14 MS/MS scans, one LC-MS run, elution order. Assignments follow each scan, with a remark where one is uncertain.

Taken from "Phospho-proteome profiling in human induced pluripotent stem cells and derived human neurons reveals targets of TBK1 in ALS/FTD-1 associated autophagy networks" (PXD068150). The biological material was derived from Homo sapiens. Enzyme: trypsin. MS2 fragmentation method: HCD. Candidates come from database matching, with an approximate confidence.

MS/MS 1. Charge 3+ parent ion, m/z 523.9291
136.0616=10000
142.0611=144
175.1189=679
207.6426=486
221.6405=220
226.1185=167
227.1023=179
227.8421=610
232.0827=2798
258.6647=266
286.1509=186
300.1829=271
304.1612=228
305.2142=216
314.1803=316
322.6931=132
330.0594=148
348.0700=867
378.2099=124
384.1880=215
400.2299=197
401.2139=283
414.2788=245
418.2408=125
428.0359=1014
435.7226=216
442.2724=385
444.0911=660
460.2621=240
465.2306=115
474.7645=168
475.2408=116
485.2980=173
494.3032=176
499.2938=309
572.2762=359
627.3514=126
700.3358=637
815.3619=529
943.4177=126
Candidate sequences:
- (tmtpro)-HGQQDGAGNPER - 99%
Elemental formula: C57[13C]7H101N21[15N]2O23
Calculated monoisotopic mass: 1568.7616 Da
Backbone bonds with an ion: 9 of 11
Protein match: Probable E3 ubiquitin-protein ligase TRIML2 (TRIML2, Q8N7C3)
Fragment annotation: {"y1+": 175.1189, "y2+": 304.1612, "y3+": 401.2139, "y5+": 572.2762, "y7+": 700.3358, "y8+": 815.3619, "y9+": 943.4177, "b1+": 442.2724, "b1++": 221.6405, "b2+": 499.2938, "b3+": 627.3514, "b3++": 314.1803, "b4++": 378.2099, "b5++": 435.7226, "y2-H2O+": 286.1509, "y3-NH3+": 384.1880, "a1+": 414.2788, "cleaved tag": 305.2142}

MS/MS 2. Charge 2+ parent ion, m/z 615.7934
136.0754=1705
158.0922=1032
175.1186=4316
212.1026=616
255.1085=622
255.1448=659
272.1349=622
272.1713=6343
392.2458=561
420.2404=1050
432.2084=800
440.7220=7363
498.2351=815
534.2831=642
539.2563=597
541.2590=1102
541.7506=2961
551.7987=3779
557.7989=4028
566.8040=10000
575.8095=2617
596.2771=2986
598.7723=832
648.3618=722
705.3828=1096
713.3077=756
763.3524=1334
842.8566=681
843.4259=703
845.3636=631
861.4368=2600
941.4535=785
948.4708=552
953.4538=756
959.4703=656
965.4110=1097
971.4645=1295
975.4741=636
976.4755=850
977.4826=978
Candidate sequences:
- (tmtpro)-SQGAGSS(ph)PR - 90%
- (tmtpro)-SQGAGS(ph)SPR - 5%
Elemental formula: C40[13C]7H81N14[15N]2O20P
Calculated monoisotopic mass: 1229.5726 Da
Backbone bonds with an ion: 5 of 8
Protein match: Zinc finger protein 414 (ZNF414, Q96IQ9)
Fragment annotation for the leading candidate: {"y1+": 175.1186, "y2+": 272.1713, "b1+": 392.2458, "b4+": 648.3618, "b5+": 705.3828, "y1-NH3+": 158.0922, "y2-NH3+": 255.1448, "b7-H3PO4+": 861.4368, "p-H3PO4++": 566.8040}

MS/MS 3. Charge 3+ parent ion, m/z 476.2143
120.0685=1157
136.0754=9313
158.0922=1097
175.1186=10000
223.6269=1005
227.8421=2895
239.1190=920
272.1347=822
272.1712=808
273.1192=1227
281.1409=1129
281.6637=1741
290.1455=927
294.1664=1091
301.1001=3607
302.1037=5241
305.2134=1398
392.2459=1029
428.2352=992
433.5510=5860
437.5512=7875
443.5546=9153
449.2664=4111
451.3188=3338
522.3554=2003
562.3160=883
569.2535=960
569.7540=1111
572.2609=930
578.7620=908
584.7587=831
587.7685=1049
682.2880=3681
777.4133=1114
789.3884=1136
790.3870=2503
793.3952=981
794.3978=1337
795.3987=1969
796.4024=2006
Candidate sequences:
- (tmtpro)-SGYSS(ph)DRDR - 50%
- (tmtpro)-SGYS(ph)SDRDR - 40%
Protein match: Probable ATP-dependent RNA helicase DDX5 (DDX5, P17844)
Fragment annotation for the leading candidate: {"y1+": 175.1186, "y2+": 290.1455, "y3++": 223.6269, "y4++": 281.1409, "b1+": 392.2459, "b2+": 449.2664, "b7++": 569.2535, "y1-NH3+": 158.0922, "y2-H2O+": 272.1347, "y2-NH3+": 273.1192, "y3-H2O+": 428.2352, "p-H3PO4+++": 443.5546, "immonium Y": 136.0754, "cleaved tag": 305.2134, "b7++ M+1": 569.7540}

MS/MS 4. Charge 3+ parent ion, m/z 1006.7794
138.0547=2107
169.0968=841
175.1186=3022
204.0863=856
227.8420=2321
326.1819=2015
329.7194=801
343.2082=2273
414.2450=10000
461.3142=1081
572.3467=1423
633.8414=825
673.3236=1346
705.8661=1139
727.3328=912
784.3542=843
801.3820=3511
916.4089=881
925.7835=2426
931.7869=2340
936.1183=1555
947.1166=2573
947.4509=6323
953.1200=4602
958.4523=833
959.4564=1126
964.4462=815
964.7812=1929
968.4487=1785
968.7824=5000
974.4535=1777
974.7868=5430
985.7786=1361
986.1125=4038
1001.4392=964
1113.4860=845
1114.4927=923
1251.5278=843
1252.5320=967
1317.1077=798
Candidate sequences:
- (tmtpro)-RQPM(ox)PS(ph)PSEGSLSSGGM(ox)DQGSDAPAR - 45%
- (tmtpro)-RQPM(ox)PSPSEGSLSS(ph)GGM(ox)DQGSDAPAR - 15%
- (tmtpro)-RQPM(ox)PSPSEGSLS(ph)SGGM(ox)DQGSDAPAR - 10%
- (tmtpro)-RQPM(ox)PSPS(ph)EGSLSSGGM(ox)DQGSDAPAR - 10%
Fragment annotation for the leading candidate: {"y1+": 175.1186, "y3+": 343.2082, "y4+": 414.2450, "y7+": 673.3236, "y8+": 801.3820, "y9+": 916.4089, "b1+": 461.3142, "y3-NH3+": 326.1819, "y8-NH3+": 784.3542, "y12-CH4SO+": 1113.4860, "b2-NH3+": 572.3467, "y12-CH4SO+ M+1": 1114.4927}

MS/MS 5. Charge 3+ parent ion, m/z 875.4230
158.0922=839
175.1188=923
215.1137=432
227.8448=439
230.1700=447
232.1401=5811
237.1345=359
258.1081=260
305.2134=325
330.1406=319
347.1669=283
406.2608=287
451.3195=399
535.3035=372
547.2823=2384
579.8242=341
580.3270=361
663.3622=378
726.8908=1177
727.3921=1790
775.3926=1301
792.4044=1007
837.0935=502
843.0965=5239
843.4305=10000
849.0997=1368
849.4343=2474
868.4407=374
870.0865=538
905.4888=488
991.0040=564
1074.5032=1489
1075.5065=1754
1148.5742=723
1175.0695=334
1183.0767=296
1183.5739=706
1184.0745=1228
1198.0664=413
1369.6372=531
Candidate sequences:
- (tmtpro)-TEQELPRPQS(ph)PSDLDSLDGR - 99%
Elemental formula: C100[13C]7H176N29[15N]2O43P
Calculated monoisotopic mass: 2623.2451 Da
Backbone bonds with an ion: 12 of 19
Protein match: Atrophin-1 (ATN1, P54259)
Fragment annotation: {"y1+": 175.1188, "y2+": 232.1401, "y3+": 347.1669, "y5+": 547.2823, "y7+": 775.3926, "y10+": 1074.5032, "b1+": 406.2608, "b2+": 535.3035, "b3+": 663.3622, "b4+": 792.4044, "b5+": 905.4888, "b7++": 579.8242, "y1-NH3+": 158.0922, "y2-NH3+": 215.1137, "y3-NH3+": 330.1406, "b10-H3PO4++": 726.8908, "cleaved tag": 305.2134, "b7++ M+1": 580.3270, "b10-H3PO4++ M+1": 727.3921, "y10+ M+1": 1075.5065}

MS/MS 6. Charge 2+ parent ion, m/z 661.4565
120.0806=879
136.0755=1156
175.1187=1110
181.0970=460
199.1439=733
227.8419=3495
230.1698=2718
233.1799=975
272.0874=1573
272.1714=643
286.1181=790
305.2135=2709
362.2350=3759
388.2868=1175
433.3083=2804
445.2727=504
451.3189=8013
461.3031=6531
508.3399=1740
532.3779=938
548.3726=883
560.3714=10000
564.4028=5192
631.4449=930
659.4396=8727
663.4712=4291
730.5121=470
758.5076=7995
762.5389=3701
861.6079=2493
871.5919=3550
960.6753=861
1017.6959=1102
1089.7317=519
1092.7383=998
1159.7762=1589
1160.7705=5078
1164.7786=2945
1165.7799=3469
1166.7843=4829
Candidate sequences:
- (tmtpro)-GVVVVIK(tmtpro) - 99%
Elemental formula: C50[13C]14H114N10[15N]4O14
Calculated monoisotopic mass: 1320.8990 Da
Backbone bonds with an ion: 6 of 6
Protein match: Large ribosomal subunit protein eL28 (RPL28, P46779)
Fragment annotation: {"y1+": 451.3189, "y2+": 564.4028, "y3+": 663.4712, "y4+": 762.5389, "y5+": 861.6079, "y6+": 960.6753, "b1+": 362.2350, "b2+": 461.3031, "b3+": 560.3714, "b4+": 659.4396, "b5+": 758.5076, "b6+": 871.5919, "a2+": 433.3083, "a3+": 532.3779, "a4+": 631.4449, "a5+": 730.5121, "internal-VV": 199.1439, "cleaved tag": 305.2135}

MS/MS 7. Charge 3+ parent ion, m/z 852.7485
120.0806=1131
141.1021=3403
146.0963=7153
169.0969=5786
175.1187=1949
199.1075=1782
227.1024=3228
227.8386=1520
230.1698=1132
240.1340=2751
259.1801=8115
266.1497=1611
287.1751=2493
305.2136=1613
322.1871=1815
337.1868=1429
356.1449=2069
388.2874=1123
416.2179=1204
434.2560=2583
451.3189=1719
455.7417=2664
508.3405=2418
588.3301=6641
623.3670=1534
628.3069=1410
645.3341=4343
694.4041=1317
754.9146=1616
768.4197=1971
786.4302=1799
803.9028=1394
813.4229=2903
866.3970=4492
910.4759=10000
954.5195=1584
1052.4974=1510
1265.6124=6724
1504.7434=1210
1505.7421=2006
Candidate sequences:
- (tmtpro)-EAT(ph)PTPAPAAPEEPPAPPEFR - 98%
Elemental formula: C106[13C]7H172N25[15N]2O38P
Calculated monoisotopic mass: 2555.2270 Da
Backbone bonds with an ion: 8 of 20
Protein match: Zinc finger protein 219 (ZNF219, Q9P2Y4)
Fragment annotation: {"y1+": 175.1187, "y2+": 322.1871, "y5+": 645.3341, "y7+": 813.4229, "y8+": 910.4759, "y8++": 455.7417, "y11+": 1265.6124, "y14+": 1504.7434, "b1+": 434.2560, "b7+": 1052.4974, "y5-NH3+": 628.3069, "b3-H3PO4+": 588.3301, "b5-H3PO4+": 786.4302, "b5-H2O+": 866.3970, "b7-H3PO4+": 954.5195, "internal-PA-CO": 141.1021, "internal-PA": 169.0969, "internal-PT": 199.1075, "internal-PE": 227.1024, "internal-APA": 240.1340, "internal-PAP": 266.1497, "internal-PAPA": 337.1868, "internal-PEE": 356.1449, "immonium F": 120.0806, "cleaved tag": 305.2136, "y14+ M+1": 1505.7421}

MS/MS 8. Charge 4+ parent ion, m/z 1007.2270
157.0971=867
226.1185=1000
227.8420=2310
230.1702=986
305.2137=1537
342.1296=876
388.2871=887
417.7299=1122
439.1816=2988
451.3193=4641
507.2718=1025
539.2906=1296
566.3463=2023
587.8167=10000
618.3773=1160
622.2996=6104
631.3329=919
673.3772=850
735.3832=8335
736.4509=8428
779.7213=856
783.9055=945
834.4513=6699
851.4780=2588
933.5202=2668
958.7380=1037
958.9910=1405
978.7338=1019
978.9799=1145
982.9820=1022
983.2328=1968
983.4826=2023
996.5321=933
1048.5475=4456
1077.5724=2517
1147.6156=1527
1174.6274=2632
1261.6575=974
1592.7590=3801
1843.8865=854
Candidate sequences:
- (tmtpro)-SDDLVVDVSNEDPAT(ph)PRVSPAHS(ph)PPENGLDK(tmtpro) - 35%
- (tmtpro)-SDDLVVDVSNEDPATPRVS(ph)PAHS(ph)PPENGLDK(tmtpro) - 30%
- (tmtpro)-SDDLVVDVSNEDPAT(ph)PRVS(ph)PAHSPPENGLDK(tmtpro) - 20%
Protein match: Transducin-like enhancer protein 3 (TLE3, Q04726)
Fragment annotation for the leading candidate: {"y1+": 451.3193, "y2+": 566.3463, "y4+": 736.4509, "b2+": 507.2718, "b3+": 622.2996, "b4+": 735.3832, "b5+": 834.4513, "b6+": 933.5202, "b7+": 1048.5475, "b8+": 1147.6156, "b12+": 1592.7590, "b15-H3PO4+": 1843.8865, "internal-EDP": 342.1296, "cleaved tag": 305.2137}

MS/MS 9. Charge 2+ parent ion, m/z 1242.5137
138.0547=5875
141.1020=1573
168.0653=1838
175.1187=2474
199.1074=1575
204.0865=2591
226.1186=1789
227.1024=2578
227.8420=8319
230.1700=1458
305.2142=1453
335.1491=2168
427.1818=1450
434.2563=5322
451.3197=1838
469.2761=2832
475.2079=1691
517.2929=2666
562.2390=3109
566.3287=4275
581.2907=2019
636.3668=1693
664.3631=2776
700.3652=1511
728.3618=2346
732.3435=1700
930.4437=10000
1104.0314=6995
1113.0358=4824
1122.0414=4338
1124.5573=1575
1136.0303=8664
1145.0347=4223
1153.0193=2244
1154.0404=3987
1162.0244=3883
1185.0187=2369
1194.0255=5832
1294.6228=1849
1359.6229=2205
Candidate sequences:
- (tmtpro)-EM(ox)FPYEAST(ph)PTGISAS(ph)C(cam)R - 35%
- (tmtpro)-EM(ox)FPYEAS(ph)TPTGISAS(ph)C(cam)R - 25%
- (tmtpro)-EM(ox)FPY(ph)EASTPTGISAS(ph)C(cam)R - 25%
Protein match: Lamina-associated polypeptide 2, isoforms beta/gamma (TMPO, P42167)
Fragment annotation for the leading candidate: {"y1+": 175.1187, "y2+": 335.1491, "b1+": 434.2563, "b2+": 581.2907, "b3+": 728.3618, "y4-H3PO4+": 475.2079, "y5-H3PO4+": 562.2390, "y7-H3PO4+": 732.3435, "y9-H3PO4+": 930.4437, "b2-CH4SO+": 517.2929, "b3-CH4SO+": 664.3631, "b7-CH4SO+": 1124.5573, "a3+": 700.3652, "cleaved tag": 305.2142}

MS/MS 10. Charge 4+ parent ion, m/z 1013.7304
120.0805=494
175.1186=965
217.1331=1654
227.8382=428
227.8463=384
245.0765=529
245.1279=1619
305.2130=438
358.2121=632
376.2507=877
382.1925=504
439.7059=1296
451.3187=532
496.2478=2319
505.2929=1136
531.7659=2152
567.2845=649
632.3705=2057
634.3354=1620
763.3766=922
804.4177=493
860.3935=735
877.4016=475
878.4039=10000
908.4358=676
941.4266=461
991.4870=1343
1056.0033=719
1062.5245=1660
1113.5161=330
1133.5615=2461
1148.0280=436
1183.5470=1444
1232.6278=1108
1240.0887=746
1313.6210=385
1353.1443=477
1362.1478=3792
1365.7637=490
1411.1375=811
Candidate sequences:
- (tmtpro)-AEEEDLAAVPFLAS(ph)DNEEEEDEK(tmtpro)GNSGSLIR - 80%
Fragment annotation: {"y1+": 175.1186, "y6+": 632.3705, "b1+": 376.2507, "b2+": 505.2929, "b3+": 634.3354, "b4+": 763.3766, "b5+": 878.4039, "b6+": 991.4870, "b7+": 1062.5245, "b8+": 1133.5615, "b9+": 1232.6278, "b5-H2O+": 860.3935, "internal-PF-CO": 217.1331, "internal-ED": 245.0765, "internal-PF": 245.1279, "internal-PFL": 358.2121, "immonium F": 120.0805, "cleaved tag": 305.2130}

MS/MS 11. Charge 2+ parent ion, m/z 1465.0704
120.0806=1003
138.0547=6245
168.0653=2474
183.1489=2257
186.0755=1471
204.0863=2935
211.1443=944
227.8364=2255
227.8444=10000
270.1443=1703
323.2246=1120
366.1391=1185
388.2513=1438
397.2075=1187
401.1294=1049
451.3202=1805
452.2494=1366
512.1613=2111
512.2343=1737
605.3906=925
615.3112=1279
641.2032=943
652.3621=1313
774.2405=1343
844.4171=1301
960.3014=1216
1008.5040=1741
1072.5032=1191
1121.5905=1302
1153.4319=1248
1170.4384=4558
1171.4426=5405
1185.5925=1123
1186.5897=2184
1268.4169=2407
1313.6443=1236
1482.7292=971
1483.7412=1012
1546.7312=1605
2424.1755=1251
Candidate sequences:
- (tmtpro)-M(ox)YTQNNIQSYPIGEDEES(ph)ES(ph)D - 65%
- (tmtpro)-M(ox)YTQNNIQS(ph)YPIGEDEESES(ph)D - 15%
- (tmtpro)-M(ox)YTQNNIQS(ph)YPIGEDEES(ph)ESD - 10%
Protein match: Synaptic vesicular amine transporter (SLC18A2, Q05940)
Fragment annotation for the leading candidate: {"b1+": 452.2494, "b2+": 615.3112, "b4+": 844.4171, "b6+": 1072.5032, "b7+": 1185.5925, "b8+": 1313.6443, "y11-H3PO4+": 1268.4169, "b3-CH4SO+": 652.3621, "b6-CH4SO+": 1008.5040, "b7-CH4SO+": 1121.5905}

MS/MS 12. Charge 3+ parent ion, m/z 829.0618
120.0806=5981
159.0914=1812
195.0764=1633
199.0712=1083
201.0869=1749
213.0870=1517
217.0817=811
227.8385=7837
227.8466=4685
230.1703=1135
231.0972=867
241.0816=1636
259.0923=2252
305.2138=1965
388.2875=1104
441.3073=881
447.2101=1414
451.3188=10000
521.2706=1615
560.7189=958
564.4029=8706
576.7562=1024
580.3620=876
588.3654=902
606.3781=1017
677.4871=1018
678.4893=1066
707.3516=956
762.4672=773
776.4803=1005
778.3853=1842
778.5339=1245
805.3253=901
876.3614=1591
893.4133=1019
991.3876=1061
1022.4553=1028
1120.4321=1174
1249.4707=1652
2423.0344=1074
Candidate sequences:
- (tmtpro)-S(ph)M(ox)WADEEEEAETLLK(tmtpro) - 99%
Elemental formula: C92[13C]14H168N19[15N]4O40PS
Calculated monoisotopic mass: 2484.1628 Da
Backbone bonds with an ion: 9 of 14
Protein match: Structure-specific endonuclease subunit SLX4 (SLX4, Q8IY92)
Fragment annotation: {"y1+": 451.3188, "y2+": 564.4029, "y3+": 677.4871, "y4+": 778.5339, "b3+": 805.3253, "b4+": 876.3614, "b5+": 991.3876, "b6+": 1120.4321, "b7+": 1249.4707, "b2-H3PO4+": 521.2706, "b3-H3PO4+": 707.3516, "b4-H3PO4+": 778.3853, "b5-H3PO4+": 893.4133, "b6-H3PO4+": 1022.4553, "internal-EA": 201.0869, "internal-ET-H2O": 213.0870, "internal-ET": 231.0972, "internal-EE-H2O": 241.0816, "internal-EE": 259.0923, "immonium W": 159.0914, "cleaved tag": 305.2138}

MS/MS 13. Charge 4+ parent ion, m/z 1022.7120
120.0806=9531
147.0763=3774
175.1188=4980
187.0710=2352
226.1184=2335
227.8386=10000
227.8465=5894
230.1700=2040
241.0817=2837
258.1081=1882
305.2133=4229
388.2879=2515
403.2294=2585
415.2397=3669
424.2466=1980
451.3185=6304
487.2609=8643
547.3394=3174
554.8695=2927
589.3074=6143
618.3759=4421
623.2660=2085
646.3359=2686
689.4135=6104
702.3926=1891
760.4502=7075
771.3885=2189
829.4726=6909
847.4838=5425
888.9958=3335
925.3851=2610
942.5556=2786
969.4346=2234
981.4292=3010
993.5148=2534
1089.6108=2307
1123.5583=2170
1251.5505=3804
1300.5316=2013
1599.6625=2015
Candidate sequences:
- (tmtpro)-LEAAASIEGEDVPQGS(ph)PEGDGQGGSGGEEGSFIWVER - 65%
- (tmtpro)-LEAAASIEGEDVPQGSPEGDGQGGS(ph)GGEEGSFIWVER - 20%
Protein match: Paralemmin-3 (PALM3, A6NDB9)
Fragment annotation for the leading candidate: {"y1+": 175.1188, "y3+": 403.2294, "y4+": 589.3074, "y5+": 702.3926, "y8+": 993.5148, "b2+": 547.3394, "b3+": 618.3759, "b4+": 689.4135, "b5+": 760.4502, "b6+": 847.4838, "b8+": 1089.6108, "b6-H2O+": 829.4726, "b7-H2O+": 942.5556, "internal-EG": 187.0710, "internal-PQ": 226.1184, "immonium F": 120.0806, "cleaved tag": 305.2133}

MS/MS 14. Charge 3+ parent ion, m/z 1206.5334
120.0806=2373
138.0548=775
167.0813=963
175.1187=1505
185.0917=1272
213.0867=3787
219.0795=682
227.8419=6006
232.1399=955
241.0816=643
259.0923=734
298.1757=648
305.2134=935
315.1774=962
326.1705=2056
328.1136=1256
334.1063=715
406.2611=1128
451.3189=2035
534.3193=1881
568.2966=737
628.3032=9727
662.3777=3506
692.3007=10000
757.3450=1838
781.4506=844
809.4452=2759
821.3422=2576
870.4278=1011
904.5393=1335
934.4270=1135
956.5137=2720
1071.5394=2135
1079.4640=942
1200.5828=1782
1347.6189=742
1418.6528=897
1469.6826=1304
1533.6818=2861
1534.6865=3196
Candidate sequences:
- (tmtpro)-TQQFFDEM(ox)ADPDLLEES(ph)SSLLEPSEM(ox)GR - 40%
- (tmtpro)-TQQFFDEM(ox)ADPDLLEESS(ph)SLLEPSEM(ox)GR - 30%
- (tmtpro)-TQQFFDEM(ox)ADPDLLEESSS(ph)LLEPSEM(ox)GR - 25%
Protein match: V-type proton ATPase 116 kDa subunit a 1 (ATP6V0A1, Q93050)
Fragment annotation for the leading candidate: {"y1+": 175.1187, "y2+": 232.1399, "y6+": 692.3007, "y7+": 821.3422, "y8+": 934.4270, "b1+": 406.2611, "b2+": 534.3193, "b3+": 662.3777, "b4+": 809.4452, "b5+": 956.5137, "b6+": 1071.5394, "b7+": 1200.5828, "b8+": 1347.6189, "b9+": 1418.6528, "b10+": 1533.6818, "y3-CH4SO+": 315.1774, "y6-CH4SO+": 628.3032, "y7-CH4SO+": 757.3450, "y8-CH4SO+": 870.4278, "b10-CH4SO+": 1469.6826, "a4+": 781.4506, "internal-PS-H2O": 167.0813, "internal-PS": 185.0917, "internal-DP": 213.0867, "internal-M(ox)A": 219.0795, "internal-EE-H2O": 241.0816, "internal-EE": 259.0923, "internal-PDL": 326.1705, "internal-DPD": 328.1136, "internal-M(ox)AD": 334.1063, "internal-PDLLE": 568.2966, "immonium F": 120.0806, "cleaved tag": 305.2134, "b10+ M+1": 1534.6865}